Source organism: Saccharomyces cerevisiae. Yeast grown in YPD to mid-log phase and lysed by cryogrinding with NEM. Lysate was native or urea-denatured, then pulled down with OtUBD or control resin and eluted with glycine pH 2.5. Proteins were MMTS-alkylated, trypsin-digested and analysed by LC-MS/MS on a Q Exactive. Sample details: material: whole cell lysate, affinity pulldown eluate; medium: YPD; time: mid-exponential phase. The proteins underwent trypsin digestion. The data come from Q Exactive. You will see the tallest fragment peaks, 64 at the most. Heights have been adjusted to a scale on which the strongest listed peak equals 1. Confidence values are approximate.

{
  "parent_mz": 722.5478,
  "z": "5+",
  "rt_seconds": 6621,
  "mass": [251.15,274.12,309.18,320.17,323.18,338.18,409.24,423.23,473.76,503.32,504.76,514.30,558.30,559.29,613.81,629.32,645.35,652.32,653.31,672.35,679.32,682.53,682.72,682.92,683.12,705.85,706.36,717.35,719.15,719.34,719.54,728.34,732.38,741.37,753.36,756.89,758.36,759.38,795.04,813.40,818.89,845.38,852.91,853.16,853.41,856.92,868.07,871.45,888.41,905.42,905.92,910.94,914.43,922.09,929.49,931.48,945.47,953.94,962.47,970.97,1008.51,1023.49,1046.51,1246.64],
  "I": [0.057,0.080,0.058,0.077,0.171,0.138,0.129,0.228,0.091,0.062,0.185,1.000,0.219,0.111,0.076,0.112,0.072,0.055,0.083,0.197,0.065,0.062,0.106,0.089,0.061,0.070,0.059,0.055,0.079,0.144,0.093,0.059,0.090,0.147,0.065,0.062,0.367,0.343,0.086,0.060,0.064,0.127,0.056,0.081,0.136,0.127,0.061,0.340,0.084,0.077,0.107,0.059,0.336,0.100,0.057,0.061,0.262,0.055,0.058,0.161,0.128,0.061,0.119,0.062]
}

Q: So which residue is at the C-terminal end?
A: R, arginine.

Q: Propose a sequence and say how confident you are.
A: SLHKEHLTEGGNMAFHNHLNDFAHIEDPLER
Chance of being right: 0.99

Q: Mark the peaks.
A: 514.30 (y4); 758.36 (y6); 871.45 (y7); 423.23 (b7^2+); 504.76 (y8^2+); 719.34 (y12-H2O^2+); 338.18 (b3); 853.41 (y14^2+); 1008.51 (y8); 629.32 (y5); 682.72 (y29^5+ iso1); 922.09 (y24^3+); 473.76 (b8^2+); 732.38 (b6); 682.92 (y29^5+ iso2); 795.04 (b21^3+); 888.41 (y23^3+); 719.15 (parent-NH3^5+); 320.17 (b3-H2O); 613.81 (y10^2+); 753.36 (b14^2+); 682.53 (y29^5+); 683.12 (y29^5+ iso3); 929.49 (b8-NH3); 251.15 (int(LH)); 652.32 (b12^2+)